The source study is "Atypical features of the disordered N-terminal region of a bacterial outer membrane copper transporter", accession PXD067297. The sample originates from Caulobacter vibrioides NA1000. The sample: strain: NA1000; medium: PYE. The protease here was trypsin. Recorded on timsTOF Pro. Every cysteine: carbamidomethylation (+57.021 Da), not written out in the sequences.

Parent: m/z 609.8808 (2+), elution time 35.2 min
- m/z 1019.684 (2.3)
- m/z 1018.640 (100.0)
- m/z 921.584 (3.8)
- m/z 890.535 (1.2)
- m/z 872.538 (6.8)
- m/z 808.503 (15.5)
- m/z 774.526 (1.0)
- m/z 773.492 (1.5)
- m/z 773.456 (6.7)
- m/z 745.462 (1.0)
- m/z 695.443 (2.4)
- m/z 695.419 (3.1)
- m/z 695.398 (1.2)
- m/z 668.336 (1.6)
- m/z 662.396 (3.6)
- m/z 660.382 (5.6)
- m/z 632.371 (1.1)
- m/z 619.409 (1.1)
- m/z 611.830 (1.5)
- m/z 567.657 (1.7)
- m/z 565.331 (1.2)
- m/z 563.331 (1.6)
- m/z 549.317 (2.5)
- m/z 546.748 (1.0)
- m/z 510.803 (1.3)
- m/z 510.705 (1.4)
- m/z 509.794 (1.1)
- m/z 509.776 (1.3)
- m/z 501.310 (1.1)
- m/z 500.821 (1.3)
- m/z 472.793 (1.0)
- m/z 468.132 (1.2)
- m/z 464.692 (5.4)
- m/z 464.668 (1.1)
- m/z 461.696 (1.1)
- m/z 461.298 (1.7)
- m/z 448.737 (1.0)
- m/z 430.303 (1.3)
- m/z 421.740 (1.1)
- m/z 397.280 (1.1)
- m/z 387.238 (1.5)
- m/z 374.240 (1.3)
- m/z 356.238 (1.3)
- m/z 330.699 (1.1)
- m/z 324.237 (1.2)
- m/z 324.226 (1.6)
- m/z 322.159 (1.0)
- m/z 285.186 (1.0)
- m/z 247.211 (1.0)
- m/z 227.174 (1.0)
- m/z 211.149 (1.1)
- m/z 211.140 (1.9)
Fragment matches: 430.303 [y4], 695.419 [y6 +HQ], 808.503 [y7 +L], 921.584 [y8 +L], 461.298 [y8++], 1018.640 [y9 +P], 501.310 [y9-NH3++], 227.174 [internal LL], 324.226 [internal IPL], 660.382 [internal PLLHQA]
Interpretation: SIPLLHQALVK
Confidence: secure, 98%
Modifications: none
Molecular formula: C57H99N15O14
Calculated monoisotopic mass: 1217.7496 Da
Cleavages seen: 5 of 10
From protein: Small ribosomal subunit protein uS2 (rpsB, B8GWS3)
Position in protein: 48-58
Cleavage: one end was not made by the enzyme
Order not fixed by the main ion series: S1-I2, H6-Q7, A8-K11